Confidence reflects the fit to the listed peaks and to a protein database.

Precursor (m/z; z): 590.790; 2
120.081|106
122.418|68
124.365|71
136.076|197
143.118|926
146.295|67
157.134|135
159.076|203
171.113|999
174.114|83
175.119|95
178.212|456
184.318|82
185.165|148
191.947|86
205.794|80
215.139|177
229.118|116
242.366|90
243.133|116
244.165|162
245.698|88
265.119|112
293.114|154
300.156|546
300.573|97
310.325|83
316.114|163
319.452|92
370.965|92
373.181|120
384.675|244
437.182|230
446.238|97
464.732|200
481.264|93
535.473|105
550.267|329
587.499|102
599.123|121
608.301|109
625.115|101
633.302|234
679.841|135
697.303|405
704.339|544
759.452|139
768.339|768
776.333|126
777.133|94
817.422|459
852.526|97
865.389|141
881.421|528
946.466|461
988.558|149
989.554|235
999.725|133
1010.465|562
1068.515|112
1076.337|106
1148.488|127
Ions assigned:
a2 143.12
b2 171.11
y1 175.12
int EL-CO 215.14
int VE 229.12
int EL 243.13
b3 300.16
y3-CH4SO 373.18
y6++ 384.68
y3 437.18
y4 550.27
y5-CH4SO 633.30
y5 697.30
y6-CH4SO 704.34
y6 768.34
y7-CH4SO 817.42
y7 881.42
y8-CH4SO 946.47
y8 1010.47
Sequences that fit:
* AVELAM(+15.99)IM(+15.99)DR [0.99]
Elemental formula: C48H85N13O17S2 | Calculated monoisotopic mass: 1179.5628 Da | Intensity explained: 59% | Bond coverage: 7 of 9 | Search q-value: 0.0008 | Precursor neutral mass: 1179.565 Da | Order taken from the database: A1-V2, M8-D9

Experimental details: Species listed for the study: Homo sapiens and Rattus norvegicus. The study asks whether O-GlcNAcylation regulates stress granule formation in cardiomyocytes through the stress granule scaffold G3BP1. EGFP-tagged human G3BP1 was expressed in rat H9c2 cardiac cells, affinity purified, and the gel band was analysed by LC-MS/MS to map O-GlcNAc sites. Sample details: strain: H9c2; material: cardiomyoblast cells, GFP-Trap eluate gel band; genotype: overexpression of human EGFP-G3BP1 (adenovirus); dose: MOI 50; time: 24 h after transduction; medium: DMEM with 10% fetal bovine serum; extract: GFP-Trap pull-down, in-gel trypsin digest; fraction: gel bands a-b (~79 kDa doublet). Enzyme used for proteolysis: trypsin. Instrument: Orbitrap Fusion Lumos; fragmentation: HCD.